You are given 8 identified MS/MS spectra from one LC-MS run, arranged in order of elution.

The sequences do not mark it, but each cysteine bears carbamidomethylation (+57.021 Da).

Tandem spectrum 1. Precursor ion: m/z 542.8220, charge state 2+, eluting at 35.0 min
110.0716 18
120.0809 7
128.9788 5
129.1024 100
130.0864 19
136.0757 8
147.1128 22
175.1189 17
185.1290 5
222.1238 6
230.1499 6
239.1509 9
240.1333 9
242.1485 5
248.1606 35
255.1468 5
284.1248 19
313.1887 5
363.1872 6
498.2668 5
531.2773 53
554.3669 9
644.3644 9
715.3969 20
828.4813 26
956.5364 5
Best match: KQLALPADTK (0.99)
Theoretical neutral mass: 1083.6288 Da
Matched peaks: 129.1024 -> y1-H2O+, 531.2773 -> y5+, 248.1606 -> y2+, 828.4813 -> y8+, 147.1128 -> y1+, 715.3969 -> y7+, 284.1248 -> int PAD, 130.0864 -> y1-NH3+, 554.3669 -> b5+, 239.1509 -> b2-H2O+, 240.1333 -> b2-NH3+, 644.3644 -> y6+, 230.1499 -> y2-H2O+, 363.1872 -> y3+, 956.5364 -> y9+, 313.1887 -> int QLA, 242.1485 -> int QL, 185.1290 -> int LA

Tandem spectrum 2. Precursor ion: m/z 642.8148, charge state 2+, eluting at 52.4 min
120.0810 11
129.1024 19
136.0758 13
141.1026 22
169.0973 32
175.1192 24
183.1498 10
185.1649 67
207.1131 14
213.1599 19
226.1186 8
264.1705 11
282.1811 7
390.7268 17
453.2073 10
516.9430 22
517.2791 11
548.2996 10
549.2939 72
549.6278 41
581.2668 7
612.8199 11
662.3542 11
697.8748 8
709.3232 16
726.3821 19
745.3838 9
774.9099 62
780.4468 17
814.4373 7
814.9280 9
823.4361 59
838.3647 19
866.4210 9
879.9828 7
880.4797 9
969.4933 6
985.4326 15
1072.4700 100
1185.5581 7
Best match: VISFEQQYDR (0.99)
Theoretical neutral mass: 1283.6146 Da
Matched peaks: 1072.4700 -> y8+, 185.1649 -> a2+, 175.1192 -> y1+, 213.1599 -> b2+, 838.3647 -> y6+, 709.3232 -> y5+, 985.4326 -> y7+, 136.0758 -> immonium Y, 120.0810 -> immonium F, 453.2073 -> y3+, 1185.5581 -> y9+, 282.1811 -> b3-H2O+, 581.2668 -> y4+

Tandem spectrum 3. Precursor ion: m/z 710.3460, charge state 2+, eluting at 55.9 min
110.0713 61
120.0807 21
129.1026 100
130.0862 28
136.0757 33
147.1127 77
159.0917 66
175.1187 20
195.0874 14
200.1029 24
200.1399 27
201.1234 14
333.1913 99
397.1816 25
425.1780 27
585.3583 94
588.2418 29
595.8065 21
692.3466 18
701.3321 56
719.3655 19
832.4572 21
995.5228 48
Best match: TEGHYIIASDWK (0.90)
Theoretical neutral mass: 1418.6830 Da
Matched peaks: 129.1026 -> y1-H2O+, 333.1913 -> y2+, 147.1127 -> y1+, 159.0917 -> immonium W, 110.0713 -> immonium H, 701.3321 -> b6+, 995.5228 -> y8+, 136.0757 -> immonium Y, 588.2418 -> b5+, 130.0862 -> y1-NH3+, 425.1780 -> b4+, 397.1816 -> a4+, 832.4572 -> y7+, 719.3655 -> y6+, 195.0874 -> int GH

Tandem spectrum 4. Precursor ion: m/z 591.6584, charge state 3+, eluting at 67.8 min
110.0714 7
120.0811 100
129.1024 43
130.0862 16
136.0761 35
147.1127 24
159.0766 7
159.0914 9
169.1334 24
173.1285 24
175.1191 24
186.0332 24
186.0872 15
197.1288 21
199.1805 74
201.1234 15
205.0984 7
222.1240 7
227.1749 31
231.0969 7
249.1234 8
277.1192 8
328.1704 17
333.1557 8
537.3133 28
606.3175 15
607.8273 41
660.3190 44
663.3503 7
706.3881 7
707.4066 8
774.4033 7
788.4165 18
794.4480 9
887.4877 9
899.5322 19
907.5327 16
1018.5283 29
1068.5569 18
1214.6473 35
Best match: LLFGQPVMVKPSEAEK (0.90)
Theoretical neutral mass: 1771.9542 Da
Matched peaks: 120.0811 -> immonium F, 199.1805 -> a2+, 660.3190 -> y6+, 129.1024 -> y1-H2O+, 607.8273 -> y11++, 1214.6473 -> y11+, 227.1749 -> b2+, 1018.5283 -> y9+, 147.1127 -> y1+, 169.1334 -> int PV-CO, 197.1288 -> int PV, 788.4165 -> y7+, 328.1704 -> int PVM, 130.0862 -> y1-NH3+, 186.0872 -> int GQ, 887.4877 -> y8+, 333.1557 -> int FGQ, 205.0984 -> int FG, 663.3503 -> y12-NH3++

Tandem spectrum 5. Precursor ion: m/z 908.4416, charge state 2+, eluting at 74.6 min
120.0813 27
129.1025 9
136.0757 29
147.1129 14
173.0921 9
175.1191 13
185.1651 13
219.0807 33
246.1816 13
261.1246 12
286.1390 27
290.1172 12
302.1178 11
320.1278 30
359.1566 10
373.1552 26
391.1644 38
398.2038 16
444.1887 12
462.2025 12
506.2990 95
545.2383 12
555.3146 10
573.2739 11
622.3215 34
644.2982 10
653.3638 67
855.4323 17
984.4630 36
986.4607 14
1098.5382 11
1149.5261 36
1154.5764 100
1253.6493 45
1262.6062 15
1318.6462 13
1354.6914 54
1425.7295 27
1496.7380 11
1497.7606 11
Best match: TAM[+15.9949]AATVGIESDFPYVK (0.99)
Theoretical neutral mass: 1814.8761 Da
Matched peaks: 1154.5764 -> y10+, 506.2990 -> y4+, 653.3638 -> y5+, 1354.6914 -> y12+, 1253.6493 -> y11+, 391.1644 -> b4+, 984.4630 -> y8+, 219.0807 -> int AM[+15.9949], 320.1278 -> b3+, 136.0757 -> immonium Y, 1425.7295 -> y13+, 120.0813 -> immonium F, 373.1552 -> b4-H2O+, 855.4323 -> y7+, 398.2038 -> b5-CH4SO+, 147.1129 -> y1+, 246.1816 -> y2+, 444.1887 -> b5-H2O+, 462.2025 -> b5+, 290.1172 -> int AM[+15.9949]A, 261.1246 -> int PY, 545.2383 -> b6-H2O+, 302.1178 -> b3-H2O+, 173.0921 -> b2+, 129.1025 -> y1-H2O+

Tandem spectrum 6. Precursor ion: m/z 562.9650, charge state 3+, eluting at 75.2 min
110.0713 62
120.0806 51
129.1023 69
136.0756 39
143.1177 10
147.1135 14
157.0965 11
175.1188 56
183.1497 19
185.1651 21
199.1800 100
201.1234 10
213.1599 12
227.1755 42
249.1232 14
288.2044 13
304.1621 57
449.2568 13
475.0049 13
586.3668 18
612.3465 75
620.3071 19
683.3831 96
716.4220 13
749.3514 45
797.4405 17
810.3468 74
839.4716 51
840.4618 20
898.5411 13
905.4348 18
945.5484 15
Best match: RLNLDAVGVELDNMK (0.99)
Theoretical neutral mass: 1685.8771 Da
Matched peaks: 683.3831 -> b6+, 612.3465 -> b5+, 129.1023 -> y1-H2O+, 839.4716 -> b8+, 749.3514 -> y6+, 620.3071 -> y5+, 905.4348 -> y8+, 147.1135 -> y1+

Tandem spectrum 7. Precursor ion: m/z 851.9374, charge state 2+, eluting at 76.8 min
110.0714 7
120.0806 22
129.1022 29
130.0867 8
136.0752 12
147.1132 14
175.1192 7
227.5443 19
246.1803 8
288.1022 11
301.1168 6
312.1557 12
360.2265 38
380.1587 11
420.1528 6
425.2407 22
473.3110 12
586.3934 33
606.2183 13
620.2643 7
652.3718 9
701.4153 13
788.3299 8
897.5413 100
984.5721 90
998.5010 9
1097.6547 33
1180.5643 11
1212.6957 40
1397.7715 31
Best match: ASM[+15.9949]GQDLSPVDLINVK (0.99)
Theoretical neutral mass: 1701.8607 Da
Matched peaks: 897.5413 -> y8+, 984.5721 -> y9+, 1212.6957 -> y11+, 360.2265 -> y3+, 1097.6547 -> y10+, 586.3934 -> y5+, 1397.7715 -> y13+, 129.1022 -> y1-H2O+, 425.2407 -> int PVDL, 147.1132 -> y1+, 606.2183 -> b6+, 701.4153 -> y6+, 473.3110 -> y4+, 312.1557 -> int PVD, 288.1022 -> b3-H2O+, 652.3718 -> int PVDLIN, 246.1803 -> y2+, 788.3299 -> b8-H2O+, 130.0867 -> y1-NH3+, 420.1528 -> int SM[+15.9949]GQ, 301.1168 -> int GQD

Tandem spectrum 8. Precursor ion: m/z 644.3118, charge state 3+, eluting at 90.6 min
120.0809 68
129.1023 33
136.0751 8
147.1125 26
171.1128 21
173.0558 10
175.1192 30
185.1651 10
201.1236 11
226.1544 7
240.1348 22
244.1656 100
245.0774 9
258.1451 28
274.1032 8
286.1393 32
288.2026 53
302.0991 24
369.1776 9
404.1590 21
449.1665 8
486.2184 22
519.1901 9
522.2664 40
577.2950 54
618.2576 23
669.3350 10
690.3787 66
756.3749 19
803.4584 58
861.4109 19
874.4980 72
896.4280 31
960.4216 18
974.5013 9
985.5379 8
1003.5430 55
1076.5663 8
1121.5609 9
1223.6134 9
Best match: IGDEFFTFIVDCKDPK (0.90)
Theoretical neutral mass: 1929.9183 Da
Matched peaks: 244.1656 -> y2+, 120.0809 -> immonium F, 129.1023 -> y1-H2O+, 286.1393 -> b3+, 258.1451 -> a3+, 147.1125 -> y1+, 302.0991 -> int GDE, 171.1128 -> b2+, 404.1590 -> int DCK, 861.4109 -> y7+, 519.1901 -> int DCKD, 974.5013 -> y8+, 1121.5609 -> y9+, 449.1665 -> int GDEF, 226.1544 -> y2-H2O+

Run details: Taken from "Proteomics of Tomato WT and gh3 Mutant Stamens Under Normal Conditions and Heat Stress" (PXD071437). Origin (species): Solanum lycopersicum. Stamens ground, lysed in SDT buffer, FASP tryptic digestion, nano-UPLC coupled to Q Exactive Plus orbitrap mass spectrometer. Experimental condition: strain: Micro-Tom; material: stamens from 10 mm floral buds. The protease here was trypsin.